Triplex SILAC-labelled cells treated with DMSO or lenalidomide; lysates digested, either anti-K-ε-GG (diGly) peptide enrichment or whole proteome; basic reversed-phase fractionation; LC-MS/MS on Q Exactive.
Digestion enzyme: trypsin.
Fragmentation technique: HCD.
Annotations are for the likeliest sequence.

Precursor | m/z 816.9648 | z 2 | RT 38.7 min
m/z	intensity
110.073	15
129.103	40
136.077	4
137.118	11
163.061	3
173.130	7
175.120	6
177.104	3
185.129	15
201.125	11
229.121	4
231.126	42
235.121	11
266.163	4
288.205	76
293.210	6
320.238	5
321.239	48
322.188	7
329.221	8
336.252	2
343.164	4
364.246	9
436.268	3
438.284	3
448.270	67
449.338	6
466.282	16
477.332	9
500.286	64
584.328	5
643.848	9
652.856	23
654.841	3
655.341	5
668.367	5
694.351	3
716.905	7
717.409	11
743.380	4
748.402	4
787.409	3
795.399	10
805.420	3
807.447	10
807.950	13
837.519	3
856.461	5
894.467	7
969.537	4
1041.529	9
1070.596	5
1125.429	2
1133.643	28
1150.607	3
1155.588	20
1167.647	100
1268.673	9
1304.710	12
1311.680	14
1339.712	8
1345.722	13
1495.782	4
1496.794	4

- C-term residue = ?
  Arginine [R].

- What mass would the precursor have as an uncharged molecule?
  The expression (m/z − 1.00728) × 2 evaluates to 1631.915 Da.

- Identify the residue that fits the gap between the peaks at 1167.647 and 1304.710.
  Observed difference: 137.063. Matching residue: histidine (H). Residue mass: 137.059.

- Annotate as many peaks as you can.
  {"1167.647": "y10", "288.205": "y2", "448.270": "b4-18", "500.286": "y4", "1133.643": "b10", "652.856": "y11^2", "466.282": "b4", "110.073": "immonium H", "1345.722": "b12", "807.950": "precursor-18^2", "1304.710": "y11", "717.409": "y12^2+i", "235.121": "HP internal", "201.125": "b2", "643.848": "y11-18^2", "329.221": "b3", "173.130": "a2", "716.905": "y12^2", "175.120": "y1", "856.461": "y7", "1070.596": "y9", "584.328": "y10^2", "668.367": "PTLLQD internal", "969.537": "y8", "266.163": "KH internal", "743.380": "y6", "229.121": "DL internal", "438.284": "a4"}

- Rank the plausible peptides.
  TVKHPTLLQDPDLR (99%)

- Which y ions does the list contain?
  y1, y2, y4, y6, y7, y8, y9, y10, y11 and y12.

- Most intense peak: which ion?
  For m/z 1167.647, the assignment is y10: the last 10 residues (PTLLQDPDLR), charge 1+.

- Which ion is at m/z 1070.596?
  The peak at m/z 1070.596 is the ion y9, which here means the last 9 residues (TLLQDPDLR), charge 1+.

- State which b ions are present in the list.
  b2, b3, b4, b10 and b12.